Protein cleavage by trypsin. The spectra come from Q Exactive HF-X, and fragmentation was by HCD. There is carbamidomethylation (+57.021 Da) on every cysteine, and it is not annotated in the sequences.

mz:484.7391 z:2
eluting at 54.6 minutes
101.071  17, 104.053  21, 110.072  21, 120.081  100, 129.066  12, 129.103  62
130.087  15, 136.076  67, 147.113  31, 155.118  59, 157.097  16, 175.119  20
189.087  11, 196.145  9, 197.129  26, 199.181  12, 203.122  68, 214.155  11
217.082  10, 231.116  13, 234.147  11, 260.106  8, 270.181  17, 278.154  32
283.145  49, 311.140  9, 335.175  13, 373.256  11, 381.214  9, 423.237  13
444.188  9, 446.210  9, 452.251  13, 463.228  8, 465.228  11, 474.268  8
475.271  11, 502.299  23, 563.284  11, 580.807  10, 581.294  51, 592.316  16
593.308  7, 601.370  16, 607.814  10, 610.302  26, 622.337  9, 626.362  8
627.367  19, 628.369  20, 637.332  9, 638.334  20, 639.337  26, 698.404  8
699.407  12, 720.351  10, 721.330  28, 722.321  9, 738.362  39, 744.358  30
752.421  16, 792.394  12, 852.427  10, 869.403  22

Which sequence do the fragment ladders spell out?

With a charge of 2+, the precursor at m/z 484.7391 amounts to 967.464 Da as a neutral molecule.

y series from the C-terminal end, starting value H2O + H+ (19.018):
y1 147.113: +128.095 = K
y2 278.154: +131.041 = M
y3 335.175: +57.021 = G
y5 610.302: +275.127 = possibly F + Q, or K + M(+15.99) (order not shown)
y6 738.362: +128.060 = Q
y7 869.403: +131.041 = M
How far from the last y ion to MH+? 99.07 = V

Reading, N- to C-terminus: VMQ<gap 275.127>GMK (unresolved stretches are given as masses).

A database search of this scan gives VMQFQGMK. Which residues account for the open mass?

275.127 = FQ (calculated 275.127)
Total: 967.462 Da calculated, 967.464 Da from the precursor.

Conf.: 0.99
Peak assignments: 120.08 imm(F), 203.12 a2+, 129.10 y1-H2O+, 738.36 y6+, 278.15 y2+, 147.11 y1+, 721.33 y6-NH3+, 610.30 y5+, 869.40 y7+, 104.05 imm(M), 101.07 imm(Q), 130.09 y1-NH3+, 335.18 y3+, 231.12 b2+, 446.21 y4-NH3+